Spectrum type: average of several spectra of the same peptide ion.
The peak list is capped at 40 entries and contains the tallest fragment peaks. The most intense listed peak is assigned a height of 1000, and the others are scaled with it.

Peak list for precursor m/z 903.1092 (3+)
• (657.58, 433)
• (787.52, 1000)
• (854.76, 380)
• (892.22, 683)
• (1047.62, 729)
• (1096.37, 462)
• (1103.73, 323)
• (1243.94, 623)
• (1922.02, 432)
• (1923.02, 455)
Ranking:
- (+304.21)-YC(+57.02)DGSSFTGDIEAVDPTHK(+304.21) (60%)
Fragment annotation:
• (657.58, 433) y9++
• (787.52, 1000) unassigned
• (854.76, 380) b13++
• (892.22, 683) unassigned
• (1047.62, 729) unassigned
• (1096.37, 462) unassigned
• (1103.73, 323) unassigned
• (1243.94, 623) unassigned
• (1922.02, 432) b15+
• (1923.02, 455) b15+ iso1

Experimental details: Taxonomy: Arabidopsis thaliana. Fragmented by CID. Expect fragment mass errors of up to 0.5 m/z.